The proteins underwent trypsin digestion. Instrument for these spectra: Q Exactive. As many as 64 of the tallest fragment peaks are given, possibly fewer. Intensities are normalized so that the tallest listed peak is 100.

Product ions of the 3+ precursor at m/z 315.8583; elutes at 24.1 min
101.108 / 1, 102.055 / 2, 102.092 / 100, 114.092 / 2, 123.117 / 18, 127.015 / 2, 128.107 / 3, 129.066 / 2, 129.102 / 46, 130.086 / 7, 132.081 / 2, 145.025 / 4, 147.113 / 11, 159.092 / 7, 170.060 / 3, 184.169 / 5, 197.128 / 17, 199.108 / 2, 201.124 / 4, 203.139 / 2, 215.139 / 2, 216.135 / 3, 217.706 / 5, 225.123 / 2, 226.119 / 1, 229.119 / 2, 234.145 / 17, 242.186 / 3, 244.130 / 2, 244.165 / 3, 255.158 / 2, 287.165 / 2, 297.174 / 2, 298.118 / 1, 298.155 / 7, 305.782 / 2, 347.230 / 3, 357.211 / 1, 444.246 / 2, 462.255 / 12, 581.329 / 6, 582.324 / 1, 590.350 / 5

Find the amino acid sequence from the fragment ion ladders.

Precursor m/z = 315.8583, charge = 3+, neutral mass = 944.553 Da.

y series, C-terminal residue first, counted from water plus a proton (19.018):
y1 147.113: +128.095 = K
y2 234.145: +87.032 = S
y3 347.230: +113.085 = L/I
y4 462.255: +115.025 = D
y5 590.350: +128.095 = K
From the last y ion to the whole peptide (MH+): 355.21 = a stretch that the mass alone does not identify

The steps fix [355.21]KDLSK, where a mass stands for residues that they leave open. Any L could be I.

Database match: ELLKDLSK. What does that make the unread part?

355.21 Da is ELL, whose residues add up to 355.211.
Calculated mass 944.554 Da; observed 944.553 Da.

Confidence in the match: almost certain, 99%
Marked peaks:
y1: 147.113
y2: 234.145
y3: 347.230
y4: 462.255
y5: 590.350
y1-18: 129.102
y1-17: 130.086
y2-18: 216.135
y4-18: 444.246
y5-17^2: 287.165
b2-18: 225.123
b5-18: 581.329
a1: 102.055
a2: 215.139
internal LKD: 357.211
immonium K: 101.108